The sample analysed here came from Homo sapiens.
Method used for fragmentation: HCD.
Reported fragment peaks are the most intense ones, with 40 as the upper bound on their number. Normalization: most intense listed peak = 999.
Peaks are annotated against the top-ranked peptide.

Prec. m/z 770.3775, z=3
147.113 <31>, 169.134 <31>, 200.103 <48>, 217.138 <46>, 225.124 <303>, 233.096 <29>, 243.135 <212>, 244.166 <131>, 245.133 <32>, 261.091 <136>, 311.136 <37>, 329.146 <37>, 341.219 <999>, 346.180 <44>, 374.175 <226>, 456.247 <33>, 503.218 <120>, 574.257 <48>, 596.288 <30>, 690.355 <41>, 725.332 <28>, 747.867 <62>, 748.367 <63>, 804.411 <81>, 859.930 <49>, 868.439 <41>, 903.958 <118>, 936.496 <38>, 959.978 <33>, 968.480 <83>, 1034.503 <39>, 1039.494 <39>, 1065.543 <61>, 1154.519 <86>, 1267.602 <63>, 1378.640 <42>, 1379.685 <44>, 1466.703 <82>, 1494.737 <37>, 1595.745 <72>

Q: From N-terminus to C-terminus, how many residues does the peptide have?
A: It has 20 residues.

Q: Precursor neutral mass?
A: By the relation M = (m/z − 1.00728) × 3, M is 2308.111 Da.

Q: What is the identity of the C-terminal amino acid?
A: K = lysine.

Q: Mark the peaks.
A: y1 at 147.113; y2 at 244.166; y3 at 341.219; y4 at 456.247; y8 at 936.496; y9 at 1065.543; y12++ at 690.355; y13 at 1494.737; y13++ at 747.867; y14++ at 804.411; y15++ at 868.439; y16++ at 903.958; y17++ at 968.480; b2 at 243.135; b3 at 374.175; b4 at 503.218; b5 at 574.257; y15-NH3++ at 859.930; b2-H2O at 225.124; a3 at 346.180; internal-AQ at 200.103; internal-LM-CO at 217.138; internal-ME-CO at 233.096; internal-LM at 245.133; internal-ME at 261.091; internal-EAQ-H2O at 311.136; internal-EAQ at 329.146; y13++ isotope at 748.367

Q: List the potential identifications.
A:
  (+42.01)-SLMEAQIDTNVEHMIVDPPK	99%

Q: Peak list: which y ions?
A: y1, y2, y3, y4, y8, y9, y12, y13, y14, y15, y16 and y17.